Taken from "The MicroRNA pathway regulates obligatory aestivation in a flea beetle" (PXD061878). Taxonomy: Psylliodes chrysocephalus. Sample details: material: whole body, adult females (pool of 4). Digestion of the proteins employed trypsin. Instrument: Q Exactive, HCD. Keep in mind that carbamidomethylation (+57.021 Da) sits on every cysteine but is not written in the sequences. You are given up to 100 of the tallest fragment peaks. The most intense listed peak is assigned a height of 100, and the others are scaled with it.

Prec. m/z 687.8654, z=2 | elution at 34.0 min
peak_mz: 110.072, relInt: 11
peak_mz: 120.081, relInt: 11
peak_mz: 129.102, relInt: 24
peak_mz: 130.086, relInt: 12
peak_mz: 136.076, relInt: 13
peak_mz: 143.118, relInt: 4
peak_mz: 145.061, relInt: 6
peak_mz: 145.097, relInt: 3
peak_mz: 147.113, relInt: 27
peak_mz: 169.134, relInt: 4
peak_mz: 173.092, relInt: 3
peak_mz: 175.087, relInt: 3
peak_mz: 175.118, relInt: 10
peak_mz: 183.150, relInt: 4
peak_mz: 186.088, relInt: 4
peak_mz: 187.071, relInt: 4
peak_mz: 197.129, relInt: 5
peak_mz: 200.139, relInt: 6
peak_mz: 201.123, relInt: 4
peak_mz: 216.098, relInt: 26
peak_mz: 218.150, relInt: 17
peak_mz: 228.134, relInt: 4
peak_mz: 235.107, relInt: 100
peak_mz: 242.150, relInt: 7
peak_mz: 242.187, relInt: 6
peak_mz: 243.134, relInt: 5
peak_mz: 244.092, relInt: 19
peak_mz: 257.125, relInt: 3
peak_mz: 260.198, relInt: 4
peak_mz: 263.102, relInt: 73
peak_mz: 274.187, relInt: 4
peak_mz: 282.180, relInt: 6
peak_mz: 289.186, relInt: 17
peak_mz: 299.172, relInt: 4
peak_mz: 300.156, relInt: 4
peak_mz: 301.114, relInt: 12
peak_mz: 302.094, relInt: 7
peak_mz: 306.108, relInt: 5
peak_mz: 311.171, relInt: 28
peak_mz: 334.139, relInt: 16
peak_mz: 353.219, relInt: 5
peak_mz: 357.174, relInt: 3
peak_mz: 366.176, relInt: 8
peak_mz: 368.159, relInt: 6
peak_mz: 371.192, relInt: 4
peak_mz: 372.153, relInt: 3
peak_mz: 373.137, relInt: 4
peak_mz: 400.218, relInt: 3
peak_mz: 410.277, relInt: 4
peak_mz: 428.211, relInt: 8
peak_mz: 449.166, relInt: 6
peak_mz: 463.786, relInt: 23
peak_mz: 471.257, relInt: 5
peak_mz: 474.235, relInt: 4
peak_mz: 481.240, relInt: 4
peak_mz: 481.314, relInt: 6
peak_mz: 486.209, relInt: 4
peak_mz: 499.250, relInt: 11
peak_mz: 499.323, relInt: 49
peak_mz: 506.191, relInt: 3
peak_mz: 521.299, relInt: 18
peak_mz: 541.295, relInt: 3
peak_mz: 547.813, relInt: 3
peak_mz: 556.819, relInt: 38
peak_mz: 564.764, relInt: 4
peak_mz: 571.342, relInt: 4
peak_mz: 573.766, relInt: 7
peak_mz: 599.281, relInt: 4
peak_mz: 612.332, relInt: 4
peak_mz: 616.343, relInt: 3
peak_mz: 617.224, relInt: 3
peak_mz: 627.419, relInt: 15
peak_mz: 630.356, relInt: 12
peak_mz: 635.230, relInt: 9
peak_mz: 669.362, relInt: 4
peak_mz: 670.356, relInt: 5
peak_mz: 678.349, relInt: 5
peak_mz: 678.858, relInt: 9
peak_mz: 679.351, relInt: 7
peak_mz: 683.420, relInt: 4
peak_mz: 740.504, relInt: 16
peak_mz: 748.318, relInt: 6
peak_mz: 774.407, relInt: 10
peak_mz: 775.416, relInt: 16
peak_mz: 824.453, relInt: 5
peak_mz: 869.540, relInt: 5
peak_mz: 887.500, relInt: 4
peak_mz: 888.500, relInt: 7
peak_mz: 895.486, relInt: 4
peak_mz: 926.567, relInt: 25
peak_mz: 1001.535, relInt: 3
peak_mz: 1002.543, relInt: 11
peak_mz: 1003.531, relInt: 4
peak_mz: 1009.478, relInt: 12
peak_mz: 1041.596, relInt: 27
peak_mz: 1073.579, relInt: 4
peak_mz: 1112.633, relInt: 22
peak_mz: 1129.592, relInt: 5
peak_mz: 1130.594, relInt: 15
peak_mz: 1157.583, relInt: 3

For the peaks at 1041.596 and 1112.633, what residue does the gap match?
Here the gap is 71.037, a match for alanine (A) with its residue mass of 71.037.

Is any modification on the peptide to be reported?
Nope.

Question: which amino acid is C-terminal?
Residue: lysine (K).

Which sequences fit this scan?
DFADGELKPIAAK
Estimated confidence: near certain, 99%

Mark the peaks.
120.081 -> imm F, 129.102 -> y1-18, 130.086 -> y1-17, 147.113 -> y1, 187.071 -> int(AD), 200.139 -> y2-18, 201.123 -> y2-17, 218.150 -> y2, 235.107 -> a2, 242.187 -> int(LK), 243.134 -> int(EL), 244.092 -> int(ADG), 263.102 -> b2, 282.180 -> int(PIA), 289.186 -> y3, 300.156 -> int(GEL), 334.139 -> b3, 353.219 -> int(PIAA), 373.137 -> int(ADGE), 410.277 -> int(KPIA), 449.166 -> b4, 463.786 -> y9^2+, 499.323 -> y5, 506.191 -> b5, 521.299 -> y10^2+, 547.813 -> y11-18^2+, 556.819 -> y11^2+, 617.224 -> b6-18, 627.419 -> y6, 630.356 -> y12^2+, 635.230 -> b6, 678.858 -> parent-18^2+, 679.351 -> parent-17^2+, 740.504 -> y7, 748.318 -> b7, 869.540 -> y8, 926.567 -> y9, 1041.596 -> y10, 1112.633 -> y11, 1129.592 -> a11, 1157.583 -> b11

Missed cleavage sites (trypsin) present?
None.

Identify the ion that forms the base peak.
m/z 235.107 is due to a2, that is, the first 2 residues (DF), charge 1+, minus CO.

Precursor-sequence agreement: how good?
The mass error is -2.1 ppm, as the calculated m/z is 687.8668.

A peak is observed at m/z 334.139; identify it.
Assignment for m/z 334.139: b3, i.e. the first 3 residues (DFA), charge 1+.